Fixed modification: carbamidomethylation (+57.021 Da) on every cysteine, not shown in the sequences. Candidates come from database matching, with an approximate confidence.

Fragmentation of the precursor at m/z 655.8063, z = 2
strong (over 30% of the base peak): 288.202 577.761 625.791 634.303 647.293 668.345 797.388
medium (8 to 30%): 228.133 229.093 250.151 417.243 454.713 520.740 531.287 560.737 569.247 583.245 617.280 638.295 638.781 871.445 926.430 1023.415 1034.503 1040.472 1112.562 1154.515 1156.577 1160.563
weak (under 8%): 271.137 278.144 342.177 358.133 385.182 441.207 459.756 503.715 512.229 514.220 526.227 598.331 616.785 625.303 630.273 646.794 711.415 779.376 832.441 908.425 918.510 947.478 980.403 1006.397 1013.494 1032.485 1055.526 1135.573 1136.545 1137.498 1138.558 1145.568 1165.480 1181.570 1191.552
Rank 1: [+43.0058]-LNNEEHNELR (prob. 99%)
PTMs: carbamylation on the N-terminus; Molecular formula: C52H83N19O21; Precursor error: -2.3 ppm; Matched intensity: 52%; Taxon: Homo sapiens; Precursor neutral mass: 1309.598 Da; Stretches of unproven order: L9-R10
Explained peaks: 647.293 (precursor-NH3++), 577.761 (y9++), 797.388 (y6), 668.345 (y5), 288.202 (y2), 531.287 (y4), 1040.472 (y8), 926.430 (y7), 520.740 (y8++), 569.247 (y9-NH3++), 1154.515 (y9), 1023.415 (b8), 454.713 (y7-H2O++), 417.243 (y3), 229.093 (internal NN), 1137.498 (y9-NH3), 271.137 (b2), 646.794 (precursor-H2O++), 908.425 (y7-H2O), 512.229 (y8-NH3++), 514.220 (b4), 779.376 (y6-H2O), 358.133 (internal NNE), 385.182 (b3)

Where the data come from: The sample derives from Homo sapiens. BT-474 cell lysates digested; full proteome fractionated by hydrophilic strong anion exchange (24 fractions) and phosphopeptides enriched and fractionated (4 fractions); LC-MS/MS on a Q Exactive. Protease for the digest: trypsin. The peptide ions were fragmented by HCD.